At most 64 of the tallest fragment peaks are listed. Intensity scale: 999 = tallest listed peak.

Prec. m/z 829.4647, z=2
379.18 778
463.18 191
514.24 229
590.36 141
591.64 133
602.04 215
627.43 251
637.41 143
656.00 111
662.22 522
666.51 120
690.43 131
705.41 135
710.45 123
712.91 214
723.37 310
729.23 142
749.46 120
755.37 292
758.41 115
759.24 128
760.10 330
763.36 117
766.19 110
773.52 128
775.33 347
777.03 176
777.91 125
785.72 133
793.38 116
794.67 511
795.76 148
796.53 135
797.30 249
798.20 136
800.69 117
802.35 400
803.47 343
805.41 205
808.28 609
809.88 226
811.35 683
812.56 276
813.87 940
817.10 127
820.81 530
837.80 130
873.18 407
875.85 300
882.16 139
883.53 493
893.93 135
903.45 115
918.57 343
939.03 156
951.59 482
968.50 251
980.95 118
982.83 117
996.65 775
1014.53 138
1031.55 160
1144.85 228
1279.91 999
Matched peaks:
y3 +FGR: 379.18
y6 +PAD: 662.22
y7 +L: 775.33
y8 +Q: 903.45
y9 +Q: 1031.55
b2 +(+229.16)-NK(+42.01): 514.24
b3 +L: 627.43
b4 +Q: 755.37
b5 +Q: 883.53
b6 +L: 996.65
b9 +PAD: 1279.91
y7-NH3: 758.41
y9-NH3: 1014.53
precursor-H2O++: 820.81
Possible identities:
#1 (+229.16)-NK(+42.01)LQQLPADFGR [0.99]
Mods: a TMT 6/10/11-plex tag on the N-terminus and acetylation on K2
Chemical formula: C71[13C]4H121N20[15N]O21
Monoisotopic mass: 1656.9150 Da
Mass error: -0.1 ppm
Matched intensity: 33%
Bonds covered: 6 of 11
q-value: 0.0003
Protein's organism: Homo sapiens
Neutral mass: 1656.915 Da

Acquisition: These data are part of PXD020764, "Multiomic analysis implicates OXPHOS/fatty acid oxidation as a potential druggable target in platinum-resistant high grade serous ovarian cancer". The biological source of the sample is Homo sapiens. Conditions of this sample: material: cells; health: high grade serous ovarian cancer; extract: acetyl-lysine peptide enrichment (acetylome); multiplexed conditions: cell line pairs (platinum-sensitive and resistant), carboplatin 8 h, 24 h or vehicle, plus bridge channel. Proteins were cut into peptides with trypsin. The mass spectrometer used was Orbitrap Fusion, with CID as the fragmentation method. Low-resolution MS/MS; allow 0.5 m/z on fragment masses.